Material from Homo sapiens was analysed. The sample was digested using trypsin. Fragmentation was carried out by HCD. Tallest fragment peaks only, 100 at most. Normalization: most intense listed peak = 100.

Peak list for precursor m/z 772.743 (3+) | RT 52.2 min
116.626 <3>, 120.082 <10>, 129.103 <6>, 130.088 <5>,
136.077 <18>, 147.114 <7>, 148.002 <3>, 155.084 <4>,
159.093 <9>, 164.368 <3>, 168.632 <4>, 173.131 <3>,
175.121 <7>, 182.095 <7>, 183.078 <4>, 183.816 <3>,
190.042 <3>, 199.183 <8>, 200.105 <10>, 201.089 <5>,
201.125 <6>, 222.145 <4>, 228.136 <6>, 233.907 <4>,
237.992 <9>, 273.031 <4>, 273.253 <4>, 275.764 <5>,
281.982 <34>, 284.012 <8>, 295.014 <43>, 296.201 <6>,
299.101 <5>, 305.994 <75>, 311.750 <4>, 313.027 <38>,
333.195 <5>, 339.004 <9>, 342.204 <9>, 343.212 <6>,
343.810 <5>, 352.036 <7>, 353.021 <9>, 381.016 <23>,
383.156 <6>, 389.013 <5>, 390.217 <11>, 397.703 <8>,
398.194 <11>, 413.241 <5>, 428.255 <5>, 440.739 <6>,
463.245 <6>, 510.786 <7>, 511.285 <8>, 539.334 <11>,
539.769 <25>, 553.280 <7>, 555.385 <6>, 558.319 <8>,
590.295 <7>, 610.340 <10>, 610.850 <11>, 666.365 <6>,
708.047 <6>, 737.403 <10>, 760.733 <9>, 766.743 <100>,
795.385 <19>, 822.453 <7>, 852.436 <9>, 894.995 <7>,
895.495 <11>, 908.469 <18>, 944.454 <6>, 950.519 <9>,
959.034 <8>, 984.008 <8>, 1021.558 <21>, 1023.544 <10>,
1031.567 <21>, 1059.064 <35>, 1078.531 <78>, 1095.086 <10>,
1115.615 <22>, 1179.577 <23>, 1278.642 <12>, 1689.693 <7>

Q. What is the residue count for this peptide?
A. A total of 21 residues.

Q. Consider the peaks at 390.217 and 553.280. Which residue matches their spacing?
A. Between the peaks lies a gap of 163.063, matching tyrosine (Y), for which the residue mass is 163.063.

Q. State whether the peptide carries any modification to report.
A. No modification to report.

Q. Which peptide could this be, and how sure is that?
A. {"QAAEQGARIIVTPEDALYGWK": "near certain, 99%"}

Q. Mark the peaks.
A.
y1-H2O: 129.10
y1-NH3: 130.09
immonium Y: 136.08
y1: 147.11
immonium W: 159.09
internal VT-CO: 173.13
b2-H2O: 182.10
b2-NH3: 183.08
b2: 200.11
internal AE: 201.09
internal VT: 201.13
y2: 333.20
b4-NH3: 383.16
y3: 390.22
b8-H2O++: 397.70
b8-NH3++: 398.19
b9++: 463.25
b10-H2O++: 510.79
b10-NH3++: 511.29
y9++: 539.77
y4: 553.28
y10++: 590.30
b12-H2O++: 610.85
y5: 666.37
y6: 737.40
precursor-H2O+++: 766.74
b8-NH3: 795.39
y14-NH3++: 822.45
y7: 852.44
y16++: 895.00
y16++ 13C: 895.50
b9-NH3: 908.47
y17-NH3++: 950.52
y17++: 959.03
b19-NH3++: 984.01
b10-NH3: 1021.56
y18++: 1023.54
y19++: 1059.06
y9: 1078.53
y10: 1179.58
y11: 1278.64

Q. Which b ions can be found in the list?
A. b2 and b9.

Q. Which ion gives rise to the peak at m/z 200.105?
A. The peak at m/z 200.105 is the ion b2, which here means the first 2 residues (QA), charge 1+.